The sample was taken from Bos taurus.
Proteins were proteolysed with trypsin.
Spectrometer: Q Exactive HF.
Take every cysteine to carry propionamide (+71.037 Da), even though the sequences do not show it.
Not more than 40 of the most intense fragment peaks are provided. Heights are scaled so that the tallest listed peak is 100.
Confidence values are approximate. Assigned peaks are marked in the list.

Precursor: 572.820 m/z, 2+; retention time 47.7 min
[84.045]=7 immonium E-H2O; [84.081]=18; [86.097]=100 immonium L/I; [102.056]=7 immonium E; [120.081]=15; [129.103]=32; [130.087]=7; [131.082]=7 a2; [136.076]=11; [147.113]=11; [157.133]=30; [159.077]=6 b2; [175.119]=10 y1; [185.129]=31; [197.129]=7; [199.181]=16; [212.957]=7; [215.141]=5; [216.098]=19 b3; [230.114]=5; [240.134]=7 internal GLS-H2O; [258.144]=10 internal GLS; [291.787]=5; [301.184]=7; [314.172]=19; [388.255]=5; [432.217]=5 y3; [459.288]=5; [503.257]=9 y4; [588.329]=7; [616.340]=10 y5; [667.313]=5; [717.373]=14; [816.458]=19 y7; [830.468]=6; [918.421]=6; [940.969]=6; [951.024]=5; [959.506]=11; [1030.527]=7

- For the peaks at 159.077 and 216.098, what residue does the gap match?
  That is a gap of 57.021, so it matches glycine (G) (residue mass 57.021).

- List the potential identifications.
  {"SAGLSLLAQER": "98%"}
Probably co-isolated: LAELEEALQK (2+, m/z 572.32): 147.11 [y1] | 185.13 [b2] | 314.17 [b3] | 388.26 [y3] | 717.37 [y6] | 959.51 [y8]